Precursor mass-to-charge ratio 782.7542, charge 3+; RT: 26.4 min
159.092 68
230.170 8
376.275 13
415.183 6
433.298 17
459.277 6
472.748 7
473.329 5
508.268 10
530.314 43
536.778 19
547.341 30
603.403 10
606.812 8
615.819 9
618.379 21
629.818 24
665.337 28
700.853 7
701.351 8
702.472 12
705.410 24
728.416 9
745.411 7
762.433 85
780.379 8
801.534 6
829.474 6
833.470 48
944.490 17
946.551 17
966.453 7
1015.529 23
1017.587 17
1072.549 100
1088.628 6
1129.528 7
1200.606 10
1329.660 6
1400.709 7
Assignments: 376.28 is y(1) +K(tmt), 433.30 is y(2) +G, 547.34 is y(3) +N, 618.38 is y(4) +A, 705.41 is y(5) +S, 762.43 is y(6) +G, 833.47 is y(7) +A, 946.55 is y(8) +L, 1017.59 is y(9) +A, 1088.63 is y(10) +A, 459.28 is b(3) +(tmt)-TGA, 530.31 is b(4) +A, 728.42 is b(6) +PT, 944.49 is b(8) +TD, 1015.53 is b(9) +A, 1072.55 is b(10) +G, 1329.66 is b(12) +WA, 1400.71 is b(13) +A, 745.41 is y(6)-NH3, 415.18 is int. PTTD, 159.09 is immonium W, 230.17 is whole tag
Best hit: (tmt)-TGAAPTTDAGWAALAGSANGK(tmt) [99%]
Chemical formula: C96[13C]8H166N26[15N]2O33
Calculated monoisotopic mass: 2345.2381 Da
Mass error: +1.1 ppm
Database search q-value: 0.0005
Measured neutral mass: 2345.241 Da
Order not fixed by the main ion series: T1-A3, P5-T6, T7-D8

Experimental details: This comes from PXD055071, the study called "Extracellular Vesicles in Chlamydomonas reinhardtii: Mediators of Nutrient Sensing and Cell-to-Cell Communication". Species: Chlamydomonas reinhardtii. The sample: material: extracellular vesicles from culture medium. Cleaved with trypsin. Spectra were acquired by HCD fragmentation; the instrument was Orbitrap Fusion.